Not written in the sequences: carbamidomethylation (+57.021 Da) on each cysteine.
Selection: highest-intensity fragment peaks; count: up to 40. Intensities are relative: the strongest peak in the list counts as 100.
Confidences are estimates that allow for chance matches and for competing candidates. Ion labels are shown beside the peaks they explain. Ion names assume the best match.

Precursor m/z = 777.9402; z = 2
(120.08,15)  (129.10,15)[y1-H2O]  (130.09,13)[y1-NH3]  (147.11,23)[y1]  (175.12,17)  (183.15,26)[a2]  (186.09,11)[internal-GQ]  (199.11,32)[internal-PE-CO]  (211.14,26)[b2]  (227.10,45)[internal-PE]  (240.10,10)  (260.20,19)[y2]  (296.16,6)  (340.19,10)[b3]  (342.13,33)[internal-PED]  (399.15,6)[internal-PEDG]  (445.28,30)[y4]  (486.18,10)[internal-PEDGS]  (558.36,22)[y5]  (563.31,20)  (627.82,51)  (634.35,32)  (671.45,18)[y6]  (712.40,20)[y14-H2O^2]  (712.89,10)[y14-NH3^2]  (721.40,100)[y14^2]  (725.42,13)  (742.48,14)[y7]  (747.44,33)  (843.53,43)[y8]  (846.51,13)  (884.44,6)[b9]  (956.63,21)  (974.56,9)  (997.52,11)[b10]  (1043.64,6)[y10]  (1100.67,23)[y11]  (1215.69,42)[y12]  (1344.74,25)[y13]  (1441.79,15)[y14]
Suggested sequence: IPEDGSLTALLGQIK
Estimated confidence: firm, 99%
Other contenders: none found
Mods: none; Molecular formula: C69H119N17O23; Precursor mass error: -0.4 ppm; Bond coverage: 12 of 14; From protein: DUF4139 domain-containing protein (MXAN_0657, Q1DEJ8); Observed mass: 1553.866 Da
Looks chimeric with: EALASADQGADTVEQVIASTLSR (3+, m/z 778.06): 175.12 -> y1, 563.31 -> y5, 634.35 -> y6, 747.44 -> y7, 846.51 -> y8, 974.56 -> y9

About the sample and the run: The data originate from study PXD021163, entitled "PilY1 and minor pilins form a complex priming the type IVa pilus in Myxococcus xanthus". The sample was taken from Myxococcus xanthus DK 1622. Sample conditions: strain: DK1622 derivative. Peptides were generated by digestion with trypsin. Measured on Q Exactive.